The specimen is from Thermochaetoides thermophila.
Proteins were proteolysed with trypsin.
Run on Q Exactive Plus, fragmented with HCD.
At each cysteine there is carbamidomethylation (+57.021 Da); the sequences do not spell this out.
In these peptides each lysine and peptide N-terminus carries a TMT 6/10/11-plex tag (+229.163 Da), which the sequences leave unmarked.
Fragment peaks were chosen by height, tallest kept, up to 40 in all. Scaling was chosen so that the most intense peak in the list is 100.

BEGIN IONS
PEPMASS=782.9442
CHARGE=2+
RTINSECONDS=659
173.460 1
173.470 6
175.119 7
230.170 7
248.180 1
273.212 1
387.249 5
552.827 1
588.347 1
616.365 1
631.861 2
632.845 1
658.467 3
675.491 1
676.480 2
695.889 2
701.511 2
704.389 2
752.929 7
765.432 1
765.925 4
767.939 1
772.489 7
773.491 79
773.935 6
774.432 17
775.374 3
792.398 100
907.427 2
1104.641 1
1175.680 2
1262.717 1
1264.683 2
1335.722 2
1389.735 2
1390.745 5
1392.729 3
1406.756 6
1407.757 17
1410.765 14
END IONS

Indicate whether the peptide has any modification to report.
No.

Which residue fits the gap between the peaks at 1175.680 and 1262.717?
With a residue mass of 87.032, serine (S) matches the gap of 87.037.

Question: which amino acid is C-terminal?
Arginine (R)

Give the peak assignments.
175.119 -> y1; 230.170 -> intact tag; 273.212 -> a1; 552.827 -> b6 2+; 588.347 -> b7 2+; 631.861 -> b8 2+; 632.845 -> y9 2+; 658.467 -> b2; 695.889 -> b9 2+; 773.491 -> b3; 773.935 -> prec-H2O 2+; 774.432 -> prec-NH3 2+; 775.374 -> y7-NH3; 792.398 -> y7; 907.427 -> y8; 1104.641 -> b6; 1175.680 -> b7; 1262.717 -> b8; 1264.683 -> y9

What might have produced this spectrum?
AKDPSFASQR, probability 0.99

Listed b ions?
b2, b3, b6, b7, b8 and b9.

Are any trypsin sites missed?
After K2; 1 in total.

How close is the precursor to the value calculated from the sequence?
Calc. m/z 782.9460, error -2.3 ppm.

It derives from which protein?
Vesicular-fusion protein sec17-like protein (CTHT_0008760, G0S051, Chaetomium thermophilum), residues 226 to 235.